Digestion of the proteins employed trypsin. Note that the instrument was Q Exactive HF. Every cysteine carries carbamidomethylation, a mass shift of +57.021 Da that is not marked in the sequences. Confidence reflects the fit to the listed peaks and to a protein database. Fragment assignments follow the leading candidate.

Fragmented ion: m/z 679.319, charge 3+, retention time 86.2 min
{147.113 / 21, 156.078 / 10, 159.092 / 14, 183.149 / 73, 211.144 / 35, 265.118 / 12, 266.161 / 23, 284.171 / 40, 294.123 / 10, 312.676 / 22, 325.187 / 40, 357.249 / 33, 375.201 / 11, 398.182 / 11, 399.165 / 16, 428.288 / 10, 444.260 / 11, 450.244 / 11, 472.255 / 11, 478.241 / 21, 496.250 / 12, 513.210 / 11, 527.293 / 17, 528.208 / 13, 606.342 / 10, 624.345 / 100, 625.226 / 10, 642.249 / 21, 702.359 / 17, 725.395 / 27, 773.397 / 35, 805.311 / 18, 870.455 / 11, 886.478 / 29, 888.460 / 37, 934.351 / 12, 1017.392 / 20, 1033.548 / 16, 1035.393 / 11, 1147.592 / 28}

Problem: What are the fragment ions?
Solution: 624.345 -> y6, 284.171 -> y2, 888.460 -> y8, 725.395 -> y7, 266.161 -> y2-18, 312.676 -> y6^2+, 478.241 -> int. PGSVH, 642.249 -> b5, 147.113 -> y1, 1017.392 -> b8-18, 805.311 -> b6, 527.293 -> y5, 399.165 -> int. PWD, 159.092 -> immonium W, 528.208 -> int. PWDE, 265.118 -> int. YT, 934.351 -> b7, 870.455 -> y8-18, 1035.393 -> b8, 513.210 -> b4, 398.182 -> b3, 625.226 -> b5-17, 606.342 -> y6-18

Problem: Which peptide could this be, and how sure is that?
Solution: NPWDEYETIYTPGSVHK
Reliability: 0.95

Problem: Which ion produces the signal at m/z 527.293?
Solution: m/z 527.293, ion y5, the last 5 residues (GSVHK), charge 1+.

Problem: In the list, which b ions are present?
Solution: b3, b4, b5, b6, b7 and b8.

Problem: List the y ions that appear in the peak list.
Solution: y1, y2, y5, y6, y7 and y8.